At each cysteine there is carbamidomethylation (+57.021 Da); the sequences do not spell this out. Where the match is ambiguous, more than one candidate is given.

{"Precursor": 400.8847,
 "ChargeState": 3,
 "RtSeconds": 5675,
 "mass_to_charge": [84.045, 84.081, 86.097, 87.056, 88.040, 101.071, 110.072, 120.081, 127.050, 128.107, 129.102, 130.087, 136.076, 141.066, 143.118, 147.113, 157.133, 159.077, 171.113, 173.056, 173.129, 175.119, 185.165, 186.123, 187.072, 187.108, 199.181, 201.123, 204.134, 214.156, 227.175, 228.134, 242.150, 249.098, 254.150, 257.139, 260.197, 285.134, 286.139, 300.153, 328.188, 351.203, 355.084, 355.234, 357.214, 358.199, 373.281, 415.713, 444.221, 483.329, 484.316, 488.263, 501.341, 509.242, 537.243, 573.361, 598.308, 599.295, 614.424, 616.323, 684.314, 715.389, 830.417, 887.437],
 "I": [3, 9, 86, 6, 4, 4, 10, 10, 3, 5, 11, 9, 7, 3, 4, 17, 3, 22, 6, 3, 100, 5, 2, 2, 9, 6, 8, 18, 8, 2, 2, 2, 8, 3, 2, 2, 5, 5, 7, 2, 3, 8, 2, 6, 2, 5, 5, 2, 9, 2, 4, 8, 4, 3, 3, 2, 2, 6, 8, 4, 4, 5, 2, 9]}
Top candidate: SLLGDVQHFGK
ID confidence: 99%
Also possible: none close
Modifications: none; Formula: C54H85N15O16; Calculated mass: 1199.6299 Da; Precursor mass error: +2.0 ppm; Matched intensity: 75%; Bonds covered: 9 of 10; Organism: Caenorhabditis elegans; Observed mass: 1199.632 Da
Peaks accounted for:
84.045	immonium Q-NH3
84.081	immonium K-NH3
86.097	immonium L/I
88.040	immonium D
101.071	immonium Q
110.072	immonium H
120.081	immonium F
129.102	y1-H2O
130.087	y1-NH3
143.118	int. LG-CO
147.113	y1
171.113	int. LG
173.056	int. GD
173.129	a2
186.123	y2-H2O
187.108	y2-NH3
199.181	int. LL-CO
201.123	b2
204.134	y2
227.175	int. LL
228.134	int. VQ
257.139	int. HF-CO
285.134	int. HF
286.139	int. LGD
300.153	y5-NH3²⁺
351.203	y3
358.199	y6²⁺
415.713	y7²⁺
444.221	y8²⁺
488.263	y4
599.295	y5-NH3
616.323	y5
715.389	y6
830.417	y7
887.437	y8

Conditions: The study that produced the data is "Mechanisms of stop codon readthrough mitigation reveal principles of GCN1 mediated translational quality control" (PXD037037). The study covers Caenorhabditis elegans and Homo sapiens. Protease for the digest: trypsin. Setup: Q Exactive HF, HCD.